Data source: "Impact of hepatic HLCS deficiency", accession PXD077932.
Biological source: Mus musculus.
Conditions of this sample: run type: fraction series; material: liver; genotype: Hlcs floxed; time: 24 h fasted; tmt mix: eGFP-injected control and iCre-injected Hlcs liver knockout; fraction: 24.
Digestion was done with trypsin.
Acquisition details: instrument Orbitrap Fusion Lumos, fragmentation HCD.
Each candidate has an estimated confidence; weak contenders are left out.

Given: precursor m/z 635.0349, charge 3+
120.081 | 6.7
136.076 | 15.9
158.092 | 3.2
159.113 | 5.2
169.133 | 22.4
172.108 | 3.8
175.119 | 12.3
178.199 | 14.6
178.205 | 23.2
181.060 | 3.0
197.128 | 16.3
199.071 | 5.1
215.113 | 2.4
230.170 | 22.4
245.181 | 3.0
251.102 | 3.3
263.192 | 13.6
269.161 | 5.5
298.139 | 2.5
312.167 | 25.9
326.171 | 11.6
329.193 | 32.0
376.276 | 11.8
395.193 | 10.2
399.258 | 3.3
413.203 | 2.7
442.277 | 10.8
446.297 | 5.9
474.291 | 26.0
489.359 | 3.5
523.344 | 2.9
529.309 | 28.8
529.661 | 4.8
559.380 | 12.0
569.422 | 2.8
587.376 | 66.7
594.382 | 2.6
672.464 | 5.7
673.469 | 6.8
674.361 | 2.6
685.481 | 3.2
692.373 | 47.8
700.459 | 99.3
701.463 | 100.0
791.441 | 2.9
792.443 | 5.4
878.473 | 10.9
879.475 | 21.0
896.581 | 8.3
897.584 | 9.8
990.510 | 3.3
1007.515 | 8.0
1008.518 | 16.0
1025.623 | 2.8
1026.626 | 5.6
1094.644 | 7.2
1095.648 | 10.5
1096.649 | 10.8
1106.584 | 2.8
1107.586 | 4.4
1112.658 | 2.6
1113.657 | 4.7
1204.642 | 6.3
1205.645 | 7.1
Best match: [TMT6plex]-PFLLPVESVYSIPGR
Chance of being right: 0.99
Modifications: a TMT 6/10/11-plex tag on the N-terminus | Formula: C88[13C]4H144N19[15N]O23 | Theoretical neutral mass: 1902.0818 Da | Precursor mass error: +0.6 ppm | Share of listed intensity explained: 61% | Bonds covered: 12 of 14 | Source protein: Elongation factor Tu, mitochondrial (Tufm, Q8BFR5) | Taxon: Mus musculus
Peak assignments:
  120.081 imm F
  136.076 imm Y
  158.092 y1-NH3
  169.133 internal-PV-CO
  175.119 y1
  197.128 internal-PV
  215.113 y2-NH3
  230.170 intact tag
  251.102 internal-YS
  312.167 y3-NH3
  326.171 internal-PVE
  329.193 y3
  413.203 internal-PVES
  442.277 y4
  446.297 a2
  474.291 b2
  529.309 y5
  559.380 a3
  587.376 b3
  672.464 a4
  674.361 y6-H2O
  692.373 y6
  700.459 b4
  791.441 y7
  878.473 y8
  896.581 b6
  1007.515 y9
  1025.623 b7
  1094.644 b8-H2O
  1106.584 y10
  1112.658 b8